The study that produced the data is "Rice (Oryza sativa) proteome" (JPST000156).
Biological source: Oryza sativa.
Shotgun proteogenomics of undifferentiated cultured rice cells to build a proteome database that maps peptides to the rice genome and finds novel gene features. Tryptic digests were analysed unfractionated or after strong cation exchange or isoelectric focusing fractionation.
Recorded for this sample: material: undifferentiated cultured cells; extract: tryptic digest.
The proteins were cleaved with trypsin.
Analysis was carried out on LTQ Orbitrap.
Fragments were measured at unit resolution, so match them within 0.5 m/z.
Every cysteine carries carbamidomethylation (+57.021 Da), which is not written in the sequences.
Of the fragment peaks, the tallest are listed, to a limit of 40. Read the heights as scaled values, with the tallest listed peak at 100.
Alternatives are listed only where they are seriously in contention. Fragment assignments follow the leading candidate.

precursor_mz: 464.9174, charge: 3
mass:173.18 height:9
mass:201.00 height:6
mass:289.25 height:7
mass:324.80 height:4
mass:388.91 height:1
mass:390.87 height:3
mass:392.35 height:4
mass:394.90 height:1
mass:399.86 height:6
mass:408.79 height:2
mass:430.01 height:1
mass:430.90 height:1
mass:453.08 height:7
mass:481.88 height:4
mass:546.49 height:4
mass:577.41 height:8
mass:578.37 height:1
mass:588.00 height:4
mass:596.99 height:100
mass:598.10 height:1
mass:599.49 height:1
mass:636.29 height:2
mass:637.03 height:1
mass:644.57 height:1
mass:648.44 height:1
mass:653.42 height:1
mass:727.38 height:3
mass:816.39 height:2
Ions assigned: [(577.41, "y5"), (289.25, "y5^2"), (324.80, "y6^2 +A"), (481.88, "y9^2 +ADK"), (546.49, "y10^2 +E"), (596.99, "y11^2 +T"), (816.39, "b8"), (727.38, "b7-H2O"), (399.86, "b8-H2O^2"), (173.18, "a2"), (578.37, "y5 iso1")]
Potential peptides: {"SLTEADKAPYVAK": "99%"}
Calculated mass: 1391.7296 Da
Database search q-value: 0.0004
Protein match: HMGB1 (Os06g0728000, B9FR00)
Species: Oryza sativa
Observed mass: 1391.730 Da